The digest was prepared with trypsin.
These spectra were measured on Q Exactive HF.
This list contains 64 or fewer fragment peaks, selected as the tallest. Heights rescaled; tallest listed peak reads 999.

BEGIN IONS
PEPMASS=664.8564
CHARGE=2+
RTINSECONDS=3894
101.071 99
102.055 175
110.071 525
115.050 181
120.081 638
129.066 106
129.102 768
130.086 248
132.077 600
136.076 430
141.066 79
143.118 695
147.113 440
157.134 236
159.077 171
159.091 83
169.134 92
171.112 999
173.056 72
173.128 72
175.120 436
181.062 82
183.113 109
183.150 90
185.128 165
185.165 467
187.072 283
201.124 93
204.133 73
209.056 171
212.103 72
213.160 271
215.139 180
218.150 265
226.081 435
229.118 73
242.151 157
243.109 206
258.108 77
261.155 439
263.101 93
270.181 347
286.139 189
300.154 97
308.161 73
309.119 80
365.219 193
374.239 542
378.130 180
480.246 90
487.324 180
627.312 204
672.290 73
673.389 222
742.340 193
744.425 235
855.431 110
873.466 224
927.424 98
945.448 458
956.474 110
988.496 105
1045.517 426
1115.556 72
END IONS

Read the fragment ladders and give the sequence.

For precursor m/z 664.8564 and charge 2+: neutral mass 1327.698 Da.

y fragments, read from the C-terminus, starting with one water and one proton (19.018):
y1 147.113: +128.095 = K
y2 204.133: +57.020 = G
y3 261.155: +57.022 = G
y4 374.239: +113.084 = L/I
y5 487.324: +113.085 = L/I
y? 673.389: +186.065 = a gap that may be W, or A + D, or E + G (this step gives no order)
y? 744.425: +71.036 = A
y? 873.466: +129.041 = E
y? 988.496: +115.030 = D
y? 1045.517: +57.021 = G
Mass difference, last y ion to MH+: 283.19 = a stretch that the mass alone does not identify

What the steps support is <gap 283.19>GDEA<gap 186.065>LLGGK; they leave the rest open. Mass does not tell L from I, so L stands for either.

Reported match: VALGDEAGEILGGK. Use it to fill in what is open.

Gap 283.19 -> VAL (283.190)
Gap 186.065 -> GE (186.064)
Calculated mass 1327.698 Da; observed 1327.698 Da.

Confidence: very high
Peak assignments:
147.113,y1 +K
204.133,y2 +G
261.155,y3 +G
374.239,y4 +L
487.324,y5 +I
673.389,y7 +GE
744.425,y8 +A
873.466,y9 +E
988.496,y10 +D
1045.517,y11 +G
171.112,b2 +VA
129.102,y1-H2O
130.086,y1-NH3
143.118,a2
242.151,int(ALG)
258.108,int(EAG)
286.139,int(LGD)
300.154,int(GEI)
102.055,immonium E
Likely also present: NQETLDFDFAK/2 at m/z 664.31, with y2 218.150, b2 243.109, y3 365.219, y4 480.246, y5 627.312, y6 742.340, y8 956.474